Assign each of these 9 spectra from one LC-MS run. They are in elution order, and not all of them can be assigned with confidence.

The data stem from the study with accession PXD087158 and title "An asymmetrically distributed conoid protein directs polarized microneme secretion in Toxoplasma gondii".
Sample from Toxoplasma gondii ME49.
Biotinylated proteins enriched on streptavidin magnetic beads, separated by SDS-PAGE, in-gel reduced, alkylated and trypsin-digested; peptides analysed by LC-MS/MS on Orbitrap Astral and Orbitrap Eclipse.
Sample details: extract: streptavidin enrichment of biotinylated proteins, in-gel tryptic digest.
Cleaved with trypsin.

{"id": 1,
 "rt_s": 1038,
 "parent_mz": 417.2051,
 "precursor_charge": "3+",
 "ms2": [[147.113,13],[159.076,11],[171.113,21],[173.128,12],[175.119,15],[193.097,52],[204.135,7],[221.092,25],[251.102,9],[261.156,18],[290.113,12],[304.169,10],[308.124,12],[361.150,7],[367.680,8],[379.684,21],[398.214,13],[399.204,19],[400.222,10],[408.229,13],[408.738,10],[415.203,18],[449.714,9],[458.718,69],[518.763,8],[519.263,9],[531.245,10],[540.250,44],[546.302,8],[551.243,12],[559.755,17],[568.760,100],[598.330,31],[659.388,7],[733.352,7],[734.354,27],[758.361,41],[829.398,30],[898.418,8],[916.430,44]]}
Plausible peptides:
1. LGYSAC(+57.02)SLHGGK: firm, 99%
Modifications: carbamidomethylation on C6
Explained intensity: 78%
Organism: Toxoplasma gondii
Precursor neutral mass: 1248.593 Da
Peak labels:
147.113,y1
159.076,internal SA
171.113,b2
193.097,internal GY-CO
204.135,y2
221.092,internal GY
251.102,internal YS
261.156,y3
290.113,internal GYS-H2O
308.124,internal GYS
379.684,y7^2+
398.214,y4
415.203,y8^2+
449.714,y9-H2O^2+
458.718,y9^2+
531.245,y10-H2O^2+
540.250,y10^2+
559.755,y11-H2O^2+
568.760,y11^2+
598.330,y6
758.361,y7
829.398,y8
898.418,y9-H2O
916.430,y9

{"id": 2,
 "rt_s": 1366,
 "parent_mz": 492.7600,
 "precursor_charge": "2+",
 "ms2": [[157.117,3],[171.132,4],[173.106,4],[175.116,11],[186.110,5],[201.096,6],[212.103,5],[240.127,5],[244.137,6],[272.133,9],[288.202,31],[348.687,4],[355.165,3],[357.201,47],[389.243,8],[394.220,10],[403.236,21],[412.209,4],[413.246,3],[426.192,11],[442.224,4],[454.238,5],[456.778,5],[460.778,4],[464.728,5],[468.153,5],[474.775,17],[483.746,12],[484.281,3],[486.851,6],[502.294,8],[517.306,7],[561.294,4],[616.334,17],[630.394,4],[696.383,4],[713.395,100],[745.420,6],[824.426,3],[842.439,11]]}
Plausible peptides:
1. AAEPNVDIR: firm, 99%
Modifications: none
Explained intensity: 64%
Organism: Toxoplasma gondii
Precursor neutral mass: 983.505 Da
Peak labels:
175.116,y1
212.103,internal PN
288.202,y2
348.687,y6-NH3^2+
357.201,y6^2+
403.236,y3
483.746,prec-H2O^2+
484.281,y4-H2O
502.294,y4
616.334,y5
713.395,y6
824.426,y7-H2O
842.439,y7

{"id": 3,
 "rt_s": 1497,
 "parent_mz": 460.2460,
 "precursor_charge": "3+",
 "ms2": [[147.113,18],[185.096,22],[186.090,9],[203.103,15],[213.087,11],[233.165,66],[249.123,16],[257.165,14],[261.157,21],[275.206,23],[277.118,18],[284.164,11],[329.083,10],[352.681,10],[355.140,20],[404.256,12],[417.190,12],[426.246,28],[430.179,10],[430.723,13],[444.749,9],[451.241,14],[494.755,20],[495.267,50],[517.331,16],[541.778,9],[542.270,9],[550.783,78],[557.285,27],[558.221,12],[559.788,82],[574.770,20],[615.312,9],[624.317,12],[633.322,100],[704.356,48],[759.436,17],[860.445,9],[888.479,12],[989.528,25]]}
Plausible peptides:
1. LFETENQLEKK: firm, 99%
Modifications: none
Explained intensity: 59%
Organism: Toxoplasma gondii
Precursor neutral mass: 1377.716 Da
Peak labels:
147.113,y1
233.165,a2
249.123,internal FE-CO
261.157,b2
275.206,y2
277.118,internal FE
495.267,y8^2+
517.331,y4
550.783,y9-H2O^2+
559.788,y9^2+
624.317,y10-H2O^2+
633.322,y10^2+
759.436,y6
888.479,y7
989.528,y8

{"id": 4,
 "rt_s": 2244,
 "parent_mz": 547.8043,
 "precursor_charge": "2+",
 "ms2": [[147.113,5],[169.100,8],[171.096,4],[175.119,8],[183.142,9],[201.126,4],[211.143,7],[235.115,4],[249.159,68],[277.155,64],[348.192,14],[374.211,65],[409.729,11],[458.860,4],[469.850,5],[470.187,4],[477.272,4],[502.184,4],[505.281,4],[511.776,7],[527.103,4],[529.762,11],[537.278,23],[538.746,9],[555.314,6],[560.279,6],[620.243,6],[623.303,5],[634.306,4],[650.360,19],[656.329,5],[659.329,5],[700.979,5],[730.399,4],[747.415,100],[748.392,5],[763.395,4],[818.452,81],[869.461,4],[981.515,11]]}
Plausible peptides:
1. LYAPLYAQR: firm, 99%
Modifications: none
Explained intensity: 76%
Organism: Toxoplasma gondii
Precursor neutral mass: 1093.594 Da
Peak labels:
175.119,y1
211.143,internal PL
249.159,a2
277.155,b2
348.192,b3
374.211,y3
409.729,y7^2+
537.278,y4
650.360,y5
747.415,y6
818.452,y7
981.515,y8

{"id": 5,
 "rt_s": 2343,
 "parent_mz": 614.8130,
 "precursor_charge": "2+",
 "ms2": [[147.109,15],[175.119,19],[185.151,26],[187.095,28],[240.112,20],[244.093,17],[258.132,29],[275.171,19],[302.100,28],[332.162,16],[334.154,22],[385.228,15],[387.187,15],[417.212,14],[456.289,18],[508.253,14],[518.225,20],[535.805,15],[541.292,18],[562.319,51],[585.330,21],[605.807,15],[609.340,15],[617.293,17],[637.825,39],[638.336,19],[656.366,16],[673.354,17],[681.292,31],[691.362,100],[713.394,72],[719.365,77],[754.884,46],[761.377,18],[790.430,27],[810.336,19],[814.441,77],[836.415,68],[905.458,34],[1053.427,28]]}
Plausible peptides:
1. LDADGLVEPGSR: tentative, 60%
Precursor neutral mass: 1227.611 Da
Peak labels:
175.119,y1
605.807,prec-H2O^2+
814.441,y8
Probable second peptide in the scan: LAM(+15.99)EGYEQDVESTVQK, 3+, precursor 614.95. Ions: y2 275.171, b3 332.162, b5 518.225, y5 562.319, b6 681.292, y6 691.362, y7 790.430, b7 810.336, y8 905.458

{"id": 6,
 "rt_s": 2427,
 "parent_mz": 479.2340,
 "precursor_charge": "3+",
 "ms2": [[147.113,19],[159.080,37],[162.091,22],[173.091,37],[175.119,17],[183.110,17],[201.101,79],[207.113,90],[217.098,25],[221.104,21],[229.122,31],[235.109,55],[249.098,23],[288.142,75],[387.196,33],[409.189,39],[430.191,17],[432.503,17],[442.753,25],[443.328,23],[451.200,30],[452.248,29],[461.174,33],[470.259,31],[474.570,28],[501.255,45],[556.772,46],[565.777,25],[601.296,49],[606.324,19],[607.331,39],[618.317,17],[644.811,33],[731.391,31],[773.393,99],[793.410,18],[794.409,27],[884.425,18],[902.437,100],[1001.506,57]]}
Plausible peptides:
1. FSAEVEGGHLFDK: firm, 99%
Modifications: none
Explained intensity: 45%
Organism: Toxoplasma gondii
Precursor neutral mass: 1434.680 Da
Peak labels:
147.113,y1
207.113,a2
217.098,b2-H2O
235.109,b2
501.255,y9^2+
556.772,y10-H2O^2+
565.777,y10^2+
601.296,y11^2+
644.811,y12^2+
773.393,y7
884.425,y8-H2O
902.437,y8
1001.506,y9

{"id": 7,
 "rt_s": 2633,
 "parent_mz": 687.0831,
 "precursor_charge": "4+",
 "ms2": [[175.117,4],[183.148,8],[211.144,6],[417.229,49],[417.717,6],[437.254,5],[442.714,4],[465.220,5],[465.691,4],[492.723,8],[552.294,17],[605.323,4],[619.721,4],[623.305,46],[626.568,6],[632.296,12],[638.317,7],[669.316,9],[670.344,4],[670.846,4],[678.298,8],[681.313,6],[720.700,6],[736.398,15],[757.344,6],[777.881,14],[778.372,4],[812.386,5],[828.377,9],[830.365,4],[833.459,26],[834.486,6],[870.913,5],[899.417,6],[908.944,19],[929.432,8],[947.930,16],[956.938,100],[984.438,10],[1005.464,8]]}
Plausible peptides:
1. VGEREGEATPTRVGDGEGDPLADYVR: good, 90%
Modifications: none
Explained intensity: 72%
Organism: Toxoplasma gondii
Precursor neutral mass: 2744.303 Da
Peak labels:
175.117,y1
183.148,internal PL-CO
211.144,internal PL
417.229,y7^2+
437.254,y3
465.220,b9^2+
623.305,y5
736.398,y6
757.344,b7
777.881,b15^2+
828.377,b8
833.459,y7
870.913,b17^2+
899.417,b18^2+
908.944,y17^2+
929.432,b9
947.930,b19-H2O^2+
956.938,b19^2+
1005.464,b20^2+

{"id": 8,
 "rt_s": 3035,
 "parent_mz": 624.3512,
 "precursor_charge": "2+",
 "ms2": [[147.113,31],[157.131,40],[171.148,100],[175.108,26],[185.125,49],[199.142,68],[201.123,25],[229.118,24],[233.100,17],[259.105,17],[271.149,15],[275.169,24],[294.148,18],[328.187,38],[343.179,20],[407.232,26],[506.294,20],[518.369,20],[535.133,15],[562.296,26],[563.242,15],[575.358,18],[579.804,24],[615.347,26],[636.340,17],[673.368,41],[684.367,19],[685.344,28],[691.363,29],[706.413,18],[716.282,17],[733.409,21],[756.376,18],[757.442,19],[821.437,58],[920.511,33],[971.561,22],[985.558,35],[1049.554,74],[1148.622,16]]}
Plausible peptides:
1. VVEVDSLVLM(+15.99)K: firm, 99%
Modifications: oxidation on M10
Explained intensity: 54%
Organism: Toxoplasma gondii
Precursor neutral mass: 1246.688 Da
Peak labels:
147.113,y1
171.148,a2
199.142,b2
201.123,internal SL
229.118,internal VE
294.148,y2
328.187,b3
407.232,y3
506.294,y4
615.347,prec-H2O^2+
706.413,y6
757.442,y7-CH4SO
821.437,y7
920.511,y8
985.558,y9-CH4SO
1049.554,y9
1148.622,y10

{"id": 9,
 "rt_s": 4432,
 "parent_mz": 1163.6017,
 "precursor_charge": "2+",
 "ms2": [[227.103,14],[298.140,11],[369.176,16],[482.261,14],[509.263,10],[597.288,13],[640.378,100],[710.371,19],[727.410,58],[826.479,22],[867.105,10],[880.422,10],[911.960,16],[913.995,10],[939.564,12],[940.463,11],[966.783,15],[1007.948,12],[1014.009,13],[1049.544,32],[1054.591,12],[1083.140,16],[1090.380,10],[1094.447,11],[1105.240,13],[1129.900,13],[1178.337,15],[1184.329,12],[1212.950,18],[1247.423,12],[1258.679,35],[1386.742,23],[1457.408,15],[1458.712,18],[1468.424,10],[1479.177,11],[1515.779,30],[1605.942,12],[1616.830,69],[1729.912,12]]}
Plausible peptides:
1. EVPEAAITEQGFDIVSPPGTLR: firm, 99%
Modifications: none
Explained intensity: 64%
Organism: Toxoplasma gondii
Precursor neutral mass: 2325.189 Da
Peak labels:
227.103,internal PE
298.140,internal PEA
369.176,internal PEAA
482.261,internal PEAAI
597.288,b6
640.378,y6
710.371,b7
727.410,y7
826.479,y8
939.564,y9
940.463,b9
1049.544,y20^2+
1054.591,y10
1258.679,y12
1386.742,y13
1515.779,y14
1616.830,y15
1729.912,y16